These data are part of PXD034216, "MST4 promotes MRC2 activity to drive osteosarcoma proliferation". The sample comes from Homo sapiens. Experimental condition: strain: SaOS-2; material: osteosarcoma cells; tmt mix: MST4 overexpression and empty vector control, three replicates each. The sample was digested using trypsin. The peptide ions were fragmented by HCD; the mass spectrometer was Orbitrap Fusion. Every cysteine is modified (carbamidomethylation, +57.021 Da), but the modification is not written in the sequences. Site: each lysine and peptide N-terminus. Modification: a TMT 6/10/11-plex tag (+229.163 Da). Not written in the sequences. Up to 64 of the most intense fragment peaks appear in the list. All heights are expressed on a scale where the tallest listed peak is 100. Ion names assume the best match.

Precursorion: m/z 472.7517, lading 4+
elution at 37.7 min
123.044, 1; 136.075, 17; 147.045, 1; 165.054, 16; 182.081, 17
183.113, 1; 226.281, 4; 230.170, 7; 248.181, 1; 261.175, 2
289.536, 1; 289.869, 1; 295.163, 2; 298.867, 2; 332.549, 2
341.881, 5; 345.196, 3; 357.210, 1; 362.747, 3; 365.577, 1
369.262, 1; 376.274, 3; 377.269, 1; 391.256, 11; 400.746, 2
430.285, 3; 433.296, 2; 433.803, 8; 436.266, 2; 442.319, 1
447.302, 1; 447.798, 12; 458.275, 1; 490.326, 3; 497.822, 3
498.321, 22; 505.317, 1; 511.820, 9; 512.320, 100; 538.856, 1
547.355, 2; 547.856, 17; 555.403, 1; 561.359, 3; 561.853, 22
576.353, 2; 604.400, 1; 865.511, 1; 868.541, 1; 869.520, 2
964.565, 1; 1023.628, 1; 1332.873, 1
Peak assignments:
230.170	whole tag
345.196	b1+
430.285	a2+
376.274	y1+
576.353	y3+
357.210	y4++
458.275	b2+
505.317	y2+
Peptide matches:
#1 DLTQEMEVHAEK, probability 90%
Elemental formula: C75[13C]8H136N18[15N]2O27S
Calculated mass: 1886.9814 Da
Mass error: -1.9 ppm
Bond coverage: 6 of 11
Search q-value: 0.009
From protein: Utrophin (UTRN, P46939)
Residues whose order the peaks leave open: T3-V8